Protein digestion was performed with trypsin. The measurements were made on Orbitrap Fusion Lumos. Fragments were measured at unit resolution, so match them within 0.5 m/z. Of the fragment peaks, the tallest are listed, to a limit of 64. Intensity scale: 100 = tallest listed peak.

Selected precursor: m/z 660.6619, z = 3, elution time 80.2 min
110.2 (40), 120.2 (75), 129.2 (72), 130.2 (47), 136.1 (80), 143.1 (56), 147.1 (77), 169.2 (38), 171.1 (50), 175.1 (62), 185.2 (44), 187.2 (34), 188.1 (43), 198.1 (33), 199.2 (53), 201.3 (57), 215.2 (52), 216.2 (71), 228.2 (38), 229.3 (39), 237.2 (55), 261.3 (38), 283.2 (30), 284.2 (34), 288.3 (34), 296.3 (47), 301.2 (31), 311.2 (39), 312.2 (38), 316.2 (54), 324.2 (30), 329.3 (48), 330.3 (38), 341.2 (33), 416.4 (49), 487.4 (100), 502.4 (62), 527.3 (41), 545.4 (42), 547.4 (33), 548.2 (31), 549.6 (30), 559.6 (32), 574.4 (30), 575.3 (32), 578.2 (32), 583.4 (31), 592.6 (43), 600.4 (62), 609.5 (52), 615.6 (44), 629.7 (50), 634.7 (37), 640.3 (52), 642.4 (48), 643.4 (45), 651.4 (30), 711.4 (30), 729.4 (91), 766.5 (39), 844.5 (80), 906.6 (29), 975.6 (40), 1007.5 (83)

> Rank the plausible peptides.
NTITDLPAM(ox)YDELAQIR, near certain, 99%

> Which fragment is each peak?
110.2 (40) ?, 120.2 (75) ?, 129.2 (72) ?, 130.2 (47) ?, 136.1 (80) imm. Y, 143.1 (56) ?, 147.1 (77) ?, 169.2 (38) ?, 171.1 (50) ?, 175.1 (62) y1, 185.2 (44) ?, 187.2 (34) ?, 188.1 (43) a2, 198.1 (33) ?, 199.2 (53) ?, 201.3 (57) ?, 215.2 (52) ?, 216.2 (71) b2, 228.2 (38) ?, 229.3 (39) ?, 237.2 (55) ?, 261.3 (38) ?, 283.2 (30) ?, 284.2 (34) ?, 288.3 (34) y2, 296.3 (47) ?, 301.2 (31) a3, 311.2 (39) ?, 312.2 (38) ?, 316.2 (54) ?, 324.2 (30) ?, 329.3 (48) b3, 330.3 (38) ?, 341.2 (33) ?, 416.4 (49) y3, 487.4 (100) y4, 502.4 (62) ?, 527.3 (41) ?, 545.4 (42) b5, 547.4 (33) ?, 548.2 (31) ?, 549.6 (30) ?, 559.6 (32) ?, 574.4 (30) ?, 575.3 (32) ?, 578.2 (32) ?, 583.4 (31) ?, 592.6 (43) ?, 600.4 (62) y5, 609.5 (52) ?, 615.6 (44) ?, 629.7 (50) ?, 634.7 (37) ?, 640.3 (52) ?, 642.4 (48) ?, 643.4 (45) ?, 651.4 (30) ?, 711.4 (30) y6-18, 729.4 (91) y6, 766.5 (39) ?, 844.5 (80) y7, 906.6 (29) ?, 975.6 (40) ?, 1007.5 (83) y8

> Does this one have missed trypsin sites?
None present.